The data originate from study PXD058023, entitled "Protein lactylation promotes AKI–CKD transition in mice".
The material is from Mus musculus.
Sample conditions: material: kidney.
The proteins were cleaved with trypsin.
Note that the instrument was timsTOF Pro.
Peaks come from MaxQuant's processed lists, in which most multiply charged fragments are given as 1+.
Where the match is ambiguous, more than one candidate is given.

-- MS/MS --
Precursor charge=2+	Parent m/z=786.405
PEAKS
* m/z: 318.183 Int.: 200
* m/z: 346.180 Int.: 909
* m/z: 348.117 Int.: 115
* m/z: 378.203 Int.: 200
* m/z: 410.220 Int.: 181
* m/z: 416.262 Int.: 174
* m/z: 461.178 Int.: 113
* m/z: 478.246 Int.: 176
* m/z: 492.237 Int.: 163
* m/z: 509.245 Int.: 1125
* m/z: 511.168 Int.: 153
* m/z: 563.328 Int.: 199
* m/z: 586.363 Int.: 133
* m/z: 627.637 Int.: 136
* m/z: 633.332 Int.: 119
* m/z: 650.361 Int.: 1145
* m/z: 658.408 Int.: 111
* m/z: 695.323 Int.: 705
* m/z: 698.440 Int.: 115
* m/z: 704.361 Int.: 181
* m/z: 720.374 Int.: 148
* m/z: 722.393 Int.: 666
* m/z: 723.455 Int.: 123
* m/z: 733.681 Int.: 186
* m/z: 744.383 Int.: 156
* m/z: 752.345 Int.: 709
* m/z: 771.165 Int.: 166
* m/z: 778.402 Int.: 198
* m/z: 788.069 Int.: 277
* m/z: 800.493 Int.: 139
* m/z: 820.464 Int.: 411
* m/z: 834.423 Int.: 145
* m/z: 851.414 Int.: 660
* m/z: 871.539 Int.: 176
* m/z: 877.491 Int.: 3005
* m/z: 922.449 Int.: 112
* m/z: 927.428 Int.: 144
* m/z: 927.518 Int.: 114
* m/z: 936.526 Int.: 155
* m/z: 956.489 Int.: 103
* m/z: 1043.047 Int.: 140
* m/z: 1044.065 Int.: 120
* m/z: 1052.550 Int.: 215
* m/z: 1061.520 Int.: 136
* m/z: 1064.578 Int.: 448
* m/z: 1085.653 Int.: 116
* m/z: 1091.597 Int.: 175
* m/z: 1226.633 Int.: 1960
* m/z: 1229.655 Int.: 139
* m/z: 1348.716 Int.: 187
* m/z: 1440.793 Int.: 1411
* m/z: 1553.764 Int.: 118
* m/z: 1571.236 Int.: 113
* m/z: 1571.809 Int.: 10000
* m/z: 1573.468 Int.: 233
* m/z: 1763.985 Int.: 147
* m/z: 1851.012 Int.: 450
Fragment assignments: prec 1571.81, y8 877.49, y10 1226.63, y5 650.36, b3 509.25, b2 346.18, b5 752.35, b4 695.32, b6 851.41, y7 820.46, a2 318.18, y4 563.33, y3 416.26, y5-NH3 633.33, b7 922.45
Peptide call: MK(+86.04)YWGVASFLQR - 90%
Bond coverage: 8 of 11; Species: Mus musculus; Neutral mass: 1570.795 Da; Order taken from the database: M1-K2, L10-R12